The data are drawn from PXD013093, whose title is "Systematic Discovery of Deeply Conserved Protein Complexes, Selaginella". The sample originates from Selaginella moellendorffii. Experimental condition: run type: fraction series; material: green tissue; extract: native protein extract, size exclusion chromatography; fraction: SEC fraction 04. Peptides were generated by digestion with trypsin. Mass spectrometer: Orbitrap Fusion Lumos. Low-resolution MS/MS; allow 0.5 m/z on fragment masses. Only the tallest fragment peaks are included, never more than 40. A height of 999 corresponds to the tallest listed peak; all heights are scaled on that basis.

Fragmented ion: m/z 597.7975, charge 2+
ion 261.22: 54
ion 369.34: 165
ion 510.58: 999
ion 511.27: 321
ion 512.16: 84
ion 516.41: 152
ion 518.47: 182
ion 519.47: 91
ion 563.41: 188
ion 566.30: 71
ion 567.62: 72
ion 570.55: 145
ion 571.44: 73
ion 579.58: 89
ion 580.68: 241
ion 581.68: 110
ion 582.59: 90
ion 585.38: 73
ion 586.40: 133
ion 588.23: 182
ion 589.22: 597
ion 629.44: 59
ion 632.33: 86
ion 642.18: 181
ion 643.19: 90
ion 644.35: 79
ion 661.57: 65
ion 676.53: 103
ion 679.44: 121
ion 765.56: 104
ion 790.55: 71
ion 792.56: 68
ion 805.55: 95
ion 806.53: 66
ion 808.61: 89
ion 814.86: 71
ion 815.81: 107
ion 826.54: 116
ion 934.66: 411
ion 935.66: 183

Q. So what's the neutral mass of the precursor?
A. In daltons, 1193.580, from (m/z − 1.00728) × 2.

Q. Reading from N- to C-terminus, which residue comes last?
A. The residue is lysine (K).

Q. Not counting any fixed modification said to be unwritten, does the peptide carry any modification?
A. No modification to report.

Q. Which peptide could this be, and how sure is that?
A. LFEELSAEEK
ID confidence: good
Other candidates: none in contention

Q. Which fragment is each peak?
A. 261.22 (b2); 563.41 (y5); 589.22 (prec-H2O²⁺); 632.33 (b5); 676.53 (y6); 790.55 (b7); 805.55 (y7); 934.66 (y8); 935.66 (y8 isotope)